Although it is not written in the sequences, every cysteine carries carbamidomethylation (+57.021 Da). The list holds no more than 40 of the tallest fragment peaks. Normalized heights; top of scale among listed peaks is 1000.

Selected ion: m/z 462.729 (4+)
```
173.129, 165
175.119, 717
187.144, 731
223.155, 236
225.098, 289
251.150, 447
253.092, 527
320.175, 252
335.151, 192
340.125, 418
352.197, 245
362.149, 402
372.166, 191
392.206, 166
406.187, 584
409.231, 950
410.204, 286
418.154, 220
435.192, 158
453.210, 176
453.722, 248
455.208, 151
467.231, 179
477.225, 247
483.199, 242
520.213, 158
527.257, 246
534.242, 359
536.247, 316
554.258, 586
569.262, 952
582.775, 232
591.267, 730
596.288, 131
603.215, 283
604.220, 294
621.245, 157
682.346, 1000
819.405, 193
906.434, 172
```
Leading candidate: TIHDSLQFSHLCPHR
Chance of being right: 99%
Modifications: only the fixed ones | Monoisotopic mass: 1846.8897 Da | Intensity explained: 66% | Backbone bonds with an ion: 9 of 14 | Taxon: Bombyx mori | Observed mass: 1846.887 Da
Fragment assignments:
175.119: y1
409.231: y3
569.262: y4
682.346: y5
819.405: y6
410.204: y6(2+)
906.434: y7
453.722: y7(2+)
527.257: y8(2+)
352.197: b3
554.258: b5
392.206: y3-NH3
582.775: y9-NH3(2+)
536.247: b5-H2O
187.144: a2
223.155: int IH-CO
225.098: int SH
251.150: int IH
253.092: int HD
340.125: int HDS
372.166: int FSH
453.210: int IHDS

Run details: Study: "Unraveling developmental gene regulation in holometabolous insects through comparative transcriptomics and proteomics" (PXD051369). The sample under study is from Bombyx mori. Experimental condition: material: whole animal; time: egg, freshly laid (white); stage: egg. Proteins were subjected to digestion with trypsin. MS/MS on Orbitrap Exploris 480, fragmentation by HCD.